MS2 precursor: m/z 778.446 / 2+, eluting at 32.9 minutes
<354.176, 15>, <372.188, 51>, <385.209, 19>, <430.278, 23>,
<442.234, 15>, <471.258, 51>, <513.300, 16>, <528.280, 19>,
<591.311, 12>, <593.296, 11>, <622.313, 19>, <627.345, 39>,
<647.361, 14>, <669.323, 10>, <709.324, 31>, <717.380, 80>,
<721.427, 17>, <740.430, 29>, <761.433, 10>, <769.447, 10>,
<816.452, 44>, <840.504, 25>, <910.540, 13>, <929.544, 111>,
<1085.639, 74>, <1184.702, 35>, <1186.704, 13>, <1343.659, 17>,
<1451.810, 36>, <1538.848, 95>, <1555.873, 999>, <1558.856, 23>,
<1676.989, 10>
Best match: NKEVGVLVATDIAAR
Match probability: 99%
Mods: none
Calculated monoisotopic mass: 1554.8730 Da
Share of listed intensity explained: 83%
Backbone bonds with an ion: 9 of 14
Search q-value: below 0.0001
Peak assignments: [(1555.873, "parent"), (929.544, "y9"), (717.380, "y7"), (1085.639, "y11"), (471.258, "b4"), (372.188, "b3"), (816.452, "y8"), (627.345, "b6"), (1184.702, "y12"), (740.430, "b7"), (430.278, "y4"), (385.209, "int. EVGV"), (528.280, "b5"), (721.427, "y14 2+"), (354.176, "b3-H2O"), (647.361, "b13-NH3 2+"), (910.540, "b9"), (769.447, "parent-H2O 2+")]

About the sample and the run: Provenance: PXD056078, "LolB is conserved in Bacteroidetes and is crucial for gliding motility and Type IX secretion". The sample originates from Flavobacterium johnsoniae. Digested with trypsin. The instrument used was timsTOF Pro.